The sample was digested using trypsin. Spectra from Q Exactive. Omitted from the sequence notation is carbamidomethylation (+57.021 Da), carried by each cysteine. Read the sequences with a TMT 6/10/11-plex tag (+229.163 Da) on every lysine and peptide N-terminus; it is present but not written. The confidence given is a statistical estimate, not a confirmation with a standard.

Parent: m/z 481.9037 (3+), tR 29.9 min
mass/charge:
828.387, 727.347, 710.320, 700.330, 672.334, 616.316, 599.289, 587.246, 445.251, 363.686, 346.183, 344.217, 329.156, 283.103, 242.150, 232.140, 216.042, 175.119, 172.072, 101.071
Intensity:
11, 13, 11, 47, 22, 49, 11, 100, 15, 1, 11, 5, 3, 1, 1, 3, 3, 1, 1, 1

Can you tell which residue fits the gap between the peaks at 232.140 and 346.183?
The gap is 114.043, which matches asparagine (N), residue mass 114.043.

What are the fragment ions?
175.119 [y1], 232.140 [y2], 346.183 [y3], 445.251 [y4], 616.316 [y6], 344.217 [b2], 587.246 [b3], 700.330 [b4], 828.387 [b5], 329.156 [y3-NH3], 599.289 [y6-NH3], 727.347 [y7-NH3], 672.334 [a4], 172.072 [GN internal], 242.150 [LQ internal], 101.071 [Imm-Q], 216.042 [Imm-Y(ph)]

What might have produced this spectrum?
  GGY[Phospho]LQGNVNGR (confidence 0.99)

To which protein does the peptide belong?
Cystine/glutamate transporter (SLC7A11, Q9UPY5), residues 13 to 23.

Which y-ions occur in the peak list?
y1, y2, y3, y4 and y6.